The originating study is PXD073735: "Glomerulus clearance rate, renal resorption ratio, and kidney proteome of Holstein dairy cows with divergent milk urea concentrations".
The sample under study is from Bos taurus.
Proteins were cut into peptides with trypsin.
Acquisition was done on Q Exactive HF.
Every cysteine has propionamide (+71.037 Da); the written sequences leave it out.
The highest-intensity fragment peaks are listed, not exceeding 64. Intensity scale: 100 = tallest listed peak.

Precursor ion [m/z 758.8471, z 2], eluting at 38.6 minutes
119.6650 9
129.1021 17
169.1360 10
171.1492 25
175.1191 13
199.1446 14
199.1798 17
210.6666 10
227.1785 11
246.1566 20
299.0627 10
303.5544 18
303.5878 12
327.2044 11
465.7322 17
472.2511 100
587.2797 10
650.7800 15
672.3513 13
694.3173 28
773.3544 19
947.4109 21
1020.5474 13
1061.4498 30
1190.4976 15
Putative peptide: VVQENCWDPEAR (99%)
PTMs: only the fixed ones
Molecular formula: C64H97N19O22S
Cleavages seen: 9 of 11
Source protein: 2-amino-3-carboxymuconate-6-semialdehyde decarboxylase (ACMSD, Q0II68)
Protein positions: 48-59
Measured neutral mass: 1515.680 Da
Order taken from the database: P9-E10
Fragment ions:
ion	m/z
a2	171.15
y1	175.12
b2	199.14
y2	246.16
b3	327.20
y4	472.25
y5	587.28
y10-H2O^2+	650.78
y6	773.35
y7	947.41
y8	1061.45
y9	1190.50